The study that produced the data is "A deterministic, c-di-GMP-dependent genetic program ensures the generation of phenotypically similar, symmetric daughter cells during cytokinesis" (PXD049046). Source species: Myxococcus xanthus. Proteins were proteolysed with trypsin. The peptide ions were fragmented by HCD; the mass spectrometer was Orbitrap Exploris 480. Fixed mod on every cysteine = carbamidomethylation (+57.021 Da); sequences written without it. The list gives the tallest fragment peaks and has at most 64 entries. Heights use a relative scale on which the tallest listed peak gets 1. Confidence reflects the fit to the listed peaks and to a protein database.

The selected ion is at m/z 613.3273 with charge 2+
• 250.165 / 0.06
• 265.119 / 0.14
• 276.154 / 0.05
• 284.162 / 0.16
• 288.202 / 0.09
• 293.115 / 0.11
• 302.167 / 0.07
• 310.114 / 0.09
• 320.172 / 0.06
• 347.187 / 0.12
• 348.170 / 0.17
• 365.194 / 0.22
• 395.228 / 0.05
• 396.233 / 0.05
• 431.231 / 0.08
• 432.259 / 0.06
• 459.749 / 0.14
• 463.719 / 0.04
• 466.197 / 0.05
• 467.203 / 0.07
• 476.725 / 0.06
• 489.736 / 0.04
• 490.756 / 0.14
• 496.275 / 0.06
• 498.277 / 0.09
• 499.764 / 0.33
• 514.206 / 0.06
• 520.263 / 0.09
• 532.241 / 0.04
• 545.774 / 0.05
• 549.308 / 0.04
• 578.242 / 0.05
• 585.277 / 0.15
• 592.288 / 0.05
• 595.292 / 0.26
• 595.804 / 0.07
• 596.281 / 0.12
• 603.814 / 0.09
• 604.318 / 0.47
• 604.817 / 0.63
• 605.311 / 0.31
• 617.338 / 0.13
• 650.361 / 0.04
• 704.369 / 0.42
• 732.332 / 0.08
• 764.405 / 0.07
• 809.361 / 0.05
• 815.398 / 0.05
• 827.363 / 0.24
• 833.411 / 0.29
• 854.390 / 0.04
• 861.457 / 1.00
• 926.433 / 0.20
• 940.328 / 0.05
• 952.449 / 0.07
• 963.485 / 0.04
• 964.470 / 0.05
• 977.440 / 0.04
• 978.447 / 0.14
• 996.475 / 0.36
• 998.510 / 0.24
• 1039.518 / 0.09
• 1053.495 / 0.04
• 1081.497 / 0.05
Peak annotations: y8 861.457, precursor-NH3++ 604.817, precursor-H2O++ 604.318, y9++ 499.764, y9 998.510, b3 365.194, b3-NH3 348.170, b9++ 490.756, b3-H2O 347.187, y8++ 431.231, y7 764.405, y6 650.361, y5 549.308, b9-NH3 963.485
Candidate peptides:
#1 QVHPNTFGVAR 99%
Modified residues: none; Calculated monoisotopic mass: 1224.6364 Da; Mass error: +3.0 ppm; Explained intensity: 41%; Cleavages seen: 6 of 10; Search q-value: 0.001; Neutral mass: 1224.640 Da